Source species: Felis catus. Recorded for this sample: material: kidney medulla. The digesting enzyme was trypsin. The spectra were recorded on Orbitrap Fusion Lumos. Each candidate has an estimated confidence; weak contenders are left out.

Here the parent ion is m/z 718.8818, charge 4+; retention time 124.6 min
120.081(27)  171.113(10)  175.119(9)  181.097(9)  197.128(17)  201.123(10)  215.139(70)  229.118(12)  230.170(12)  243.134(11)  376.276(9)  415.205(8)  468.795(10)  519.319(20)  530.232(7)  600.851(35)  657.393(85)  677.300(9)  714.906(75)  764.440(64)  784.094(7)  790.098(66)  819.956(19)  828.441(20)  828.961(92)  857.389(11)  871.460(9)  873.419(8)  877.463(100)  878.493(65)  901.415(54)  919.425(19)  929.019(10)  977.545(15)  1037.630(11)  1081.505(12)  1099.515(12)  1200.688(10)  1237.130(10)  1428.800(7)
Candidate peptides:
  EIFDSRGNPTVEVDLYTSK[+229.1629]GLFR (99%)
Elemental formula: C126[13C]4H203N32[15N]O40 | Mass error: +0.4 ppm | Backbone bonds with an ion: 14 of 22 | Protein match: phosphopyruvate hydratase (ENO1, A0ABI8AHC4) | Location: 10-32 | Organism: Felis catus | Neutral mass: 2871.498 Da | Stretches of unproven order: E1-I2, S5-N8, S18-F22
What each peak is: 877.463 [y21³⁺]; 828.961 [y12²⁺]; 657.393 [y9²⁺]; 714.906 [y10²⁺]; 215.139 [a2]; 790.098 [y19³⁺]; 878.493 [y13²⁺]; 764.440 [y11²⁺]; 901.415 [b8-H2O]; 600.851 [y8²⁺]; 120.081 [imm F]; 519.319 [y7²⁺]; 828.441 [y20³⁺]; 919.425 [b8]; 819.956 [y12-H2O²⁺]; 977.545 [y15²⁺]; 230.170 [intact tag]; 1099.515 [b10-H2O]; 229.118 [int VE]; 243.134 [b2]; 1037.630 [y7]; 468.795 [y6²⁺]; 1200.688 [y8]; 929.019 [y14²⁺]; 171.113 [int GL]; 201.123 [int TV]; 175.119 [y1]; 415.205 [int SRGN]; 1428.800 [y10]